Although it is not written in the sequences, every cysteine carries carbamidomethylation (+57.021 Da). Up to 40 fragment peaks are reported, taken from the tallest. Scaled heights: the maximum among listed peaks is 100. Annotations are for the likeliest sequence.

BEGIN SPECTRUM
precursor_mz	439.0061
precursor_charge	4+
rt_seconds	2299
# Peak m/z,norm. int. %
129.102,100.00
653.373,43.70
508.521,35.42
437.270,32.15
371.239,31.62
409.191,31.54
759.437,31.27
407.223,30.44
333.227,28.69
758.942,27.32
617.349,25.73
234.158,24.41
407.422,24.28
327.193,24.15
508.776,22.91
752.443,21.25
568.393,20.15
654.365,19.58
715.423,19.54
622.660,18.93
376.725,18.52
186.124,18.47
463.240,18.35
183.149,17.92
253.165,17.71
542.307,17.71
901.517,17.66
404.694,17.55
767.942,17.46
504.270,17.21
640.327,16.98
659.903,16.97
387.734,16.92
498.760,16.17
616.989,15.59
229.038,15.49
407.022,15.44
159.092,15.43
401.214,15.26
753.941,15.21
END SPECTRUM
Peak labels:
- 333.227: b6(2+)
- 542.307: y16(3+)
- 568.393: b5
- 715.423: b14-H2O(2+)
- 758.942: b15-H2O(2+)
- 759.437: b15-NH3(2+)
- 767.942: b15(2+)
First choice: KRIVAPPGGRSNITSLS - high, 90%
Chemical formula: C75H133N25O23
Monoisotopic mass: 1752.0006 Da
Precursor mass error: -3.0 ppm
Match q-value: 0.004
Protein match: Dihydropyrimidinase-related protein 3 (DPYSL3, Q14195)
Position in protein: 554-570
Organism: Homo sapiens
Measured neutral mass: 1751.995 Da

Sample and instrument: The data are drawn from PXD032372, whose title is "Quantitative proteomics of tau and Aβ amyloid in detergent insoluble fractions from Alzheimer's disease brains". Origin (species): Homo sapiens. The protein sample was treated with Lys-N for digestion. For these measurements the instrument was Orbitrap Eclipse and fragmentation was done by HCD.